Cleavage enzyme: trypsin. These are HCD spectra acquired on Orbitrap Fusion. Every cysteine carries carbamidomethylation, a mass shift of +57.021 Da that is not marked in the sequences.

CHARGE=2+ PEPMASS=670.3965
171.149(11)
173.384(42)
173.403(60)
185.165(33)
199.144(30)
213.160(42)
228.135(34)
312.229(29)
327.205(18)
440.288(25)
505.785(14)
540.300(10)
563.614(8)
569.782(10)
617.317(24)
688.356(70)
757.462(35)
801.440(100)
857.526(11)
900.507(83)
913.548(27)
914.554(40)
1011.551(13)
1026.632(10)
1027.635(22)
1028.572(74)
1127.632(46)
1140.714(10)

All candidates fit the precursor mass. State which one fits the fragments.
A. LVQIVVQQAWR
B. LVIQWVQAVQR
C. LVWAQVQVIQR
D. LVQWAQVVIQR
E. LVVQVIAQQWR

It is E, LVVQVIAQQWR. The matched b and y ions number 3 for A, 2 for B, 2 for C, 2 for D and 9 for E.

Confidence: confident
Labelled peaks: 171.149 int VV-CO, 185.165 a2, 199.144 int VV, 213.160 b2, 228.135 int VQ, 312.229 b3, 327.205 int VVQ, 440.288 b4, 617.317 y4, 688.356 y5, 801.440 y6, 900.507 y7, 1028.572 y8, 1127.632 y9